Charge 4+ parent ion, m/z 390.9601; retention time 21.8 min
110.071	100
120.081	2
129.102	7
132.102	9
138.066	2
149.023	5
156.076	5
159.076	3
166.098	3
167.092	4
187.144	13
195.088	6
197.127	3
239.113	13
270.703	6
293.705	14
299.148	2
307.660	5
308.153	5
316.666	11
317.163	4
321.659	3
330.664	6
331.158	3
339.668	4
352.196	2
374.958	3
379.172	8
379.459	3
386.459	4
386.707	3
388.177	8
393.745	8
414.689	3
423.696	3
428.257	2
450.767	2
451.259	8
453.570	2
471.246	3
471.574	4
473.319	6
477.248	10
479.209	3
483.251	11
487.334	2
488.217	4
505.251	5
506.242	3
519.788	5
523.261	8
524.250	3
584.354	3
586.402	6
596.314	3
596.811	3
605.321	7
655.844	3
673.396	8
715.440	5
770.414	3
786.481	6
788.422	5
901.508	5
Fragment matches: 110.07 imm. H | 132.10 y1 | 167.09 int GH-CO | 195.09 int GH | 239.11 b2 | 293.71 y5^2 | 321.66 b6-H2O^2 | 330.66 b6^2 | 352.20 b3 | 379.17 b7-H2O^2 | 386.46 precursor-H2O^4 | 386.71 precursor-NH3^4 | 388.18 b7^2 | 393.75 y7^2 | 414.69 b8-H2O^2 | 423.70 b8^2 | 451.26 y8^2 | 453.57 b12^3 | 477.25 b13^3 | 479.21 b9-H2O^2 | 487.33 y4 | 488.22 b9^2 | 505.25 b5-H2O | 519.79 y9^2 | 523.26 b5 | 586.40 y5 | 596.31 y11-H2O^2 | 596.81 y11-NH3^2 | 605.32 y11^2 | 715.44 y6 | 786.48 y7 | 901.51 y8
Top hit: HTINGHN[+0.9840]AEVRKAL
Confidence: 0.98
Other contenders: none found
Mods: deamidation on N7; Elemental formula: C66H109N23O21; Calculated mass: 1559.8168 Da; Error: -3.5 ppm; Cleavages seen: 10 of 13; Protein: Heterogeneous nuclear ribonucleoproteins A2/B1 (HNRNPA2B1, P22626); Taxon: Homo sapiens; Observed mass: 1559.811 Da; Order taken from the database: H1-T2, N4-G5, R11-K12

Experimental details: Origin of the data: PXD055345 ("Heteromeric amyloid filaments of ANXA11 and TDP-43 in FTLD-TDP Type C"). organism=Homo sapiens. The sample: material: prefrontal cortex, sarkosyl-insoluble filament extract; clinical group: FTLD-TDP type C; extract: sarkosyl-insoluble, chymotrypsin digest; fraction: 3. The protease here was chymotrypsin. Instrument and fragmentation method: Q Exactive Plus, HCD.